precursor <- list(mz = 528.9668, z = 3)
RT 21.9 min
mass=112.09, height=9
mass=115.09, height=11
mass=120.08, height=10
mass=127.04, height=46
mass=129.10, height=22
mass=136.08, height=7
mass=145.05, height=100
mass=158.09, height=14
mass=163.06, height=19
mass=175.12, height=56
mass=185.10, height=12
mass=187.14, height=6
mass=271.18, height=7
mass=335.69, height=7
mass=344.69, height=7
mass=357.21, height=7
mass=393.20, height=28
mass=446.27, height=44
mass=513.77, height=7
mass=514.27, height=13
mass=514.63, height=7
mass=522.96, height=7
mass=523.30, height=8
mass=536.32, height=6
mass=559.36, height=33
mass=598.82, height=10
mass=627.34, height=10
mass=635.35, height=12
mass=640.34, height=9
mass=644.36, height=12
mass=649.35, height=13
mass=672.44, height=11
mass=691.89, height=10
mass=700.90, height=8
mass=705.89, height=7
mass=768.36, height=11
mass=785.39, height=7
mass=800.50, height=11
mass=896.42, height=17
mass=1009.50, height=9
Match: (fo)-RLSERDQLIGTLR
How sure: 0.90
Modifications: formylation on the N-terminus
Formula: C66H117N23O22
Calculated monoisotopic mass: 1583.8744 Da
Matched intensity: 59%
From protein: OmpA-like domain-containing protein (NITMOv2_2507, A0A0K2GD97)
Measured neutral mass: 1583.879 Da
Peak labels: 175.12 is y1, 446.27 is y4, 559.36 is y5, 672.44 is y6, 800.50 is y7, 536.32 is y9++, 644.36 is y11++, 700.90 is y12++, 185.10 is b1, 335.69 is b5++, 785.39 is b6, 393.20 is b6++, 513.77 is b8++, 598.82 is b10++, 649.35 is b11++, 705.89 is b12++, 158.09 is y1-NH3, 271.18 is y2-NH3, 635.35 is y11-H2O++, 691.89 is y12-H2O++, 768.36 is b6-NH3, 896.42 is b7-NH3, 1009.50 is b8-NH3, 640.34 is b11-H2O++, 522.96 is precursor-H2O+++, 523.30 is precursor-NH3+++, 112.09 is immonium R-NH3

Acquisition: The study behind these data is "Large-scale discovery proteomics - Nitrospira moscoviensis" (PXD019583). Organism: Nitrospira moscoviensis. Recorded for this sample: strain: M-1; genome: NZ_CP011801.1; material: cells; medium: NOB mineral salts medium with nitrite; setting: membrane bioreactor, steady state; extract: membrane protein fraction (DDM solubilised). Protease for the digest: trypsin. For these measurements the instrument was Q Exactive.